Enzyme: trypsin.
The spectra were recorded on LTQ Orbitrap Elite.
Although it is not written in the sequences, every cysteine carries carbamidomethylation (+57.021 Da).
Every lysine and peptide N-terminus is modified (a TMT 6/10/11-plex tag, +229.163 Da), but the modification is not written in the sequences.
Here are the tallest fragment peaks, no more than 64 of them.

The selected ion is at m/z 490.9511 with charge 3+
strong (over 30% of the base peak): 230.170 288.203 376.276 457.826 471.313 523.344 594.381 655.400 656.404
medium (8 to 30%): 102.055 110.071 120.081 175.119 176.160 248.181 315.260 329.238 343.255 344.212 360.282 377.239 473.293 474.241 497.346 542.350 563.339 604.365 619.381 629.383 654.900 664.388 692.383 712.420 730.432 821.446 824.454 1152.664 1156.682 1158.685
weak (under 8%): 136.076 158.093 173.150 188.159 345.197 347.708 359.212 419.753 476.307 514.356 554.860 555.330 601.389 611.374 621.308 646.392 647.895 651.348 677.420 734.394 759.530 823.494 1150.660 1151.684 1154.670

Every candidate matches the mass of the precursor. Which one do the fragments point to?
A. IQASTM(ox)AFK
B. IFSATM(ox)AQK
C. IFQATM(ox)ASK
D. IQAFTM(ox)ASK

Select A (IQASTM(ox)AFK). The matched b and y ions number 8 for A, 2 for B, 2 for C and 4 for D.

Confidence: 99%
Peak annotations:
mz,ion
120.08,imm. F
230.17,tag ion
315.26,a1
343.26,b1
376.28,y1
471.31,b2
514.36,a3
523.34,y2
542.35,b3
594.38,y3
601.39,a4
611.37,b4-H2O
629.38,b4
677.42,y4-CH4SO
712.42,b5-H2O
730.43,b5
824.45,y5-H2O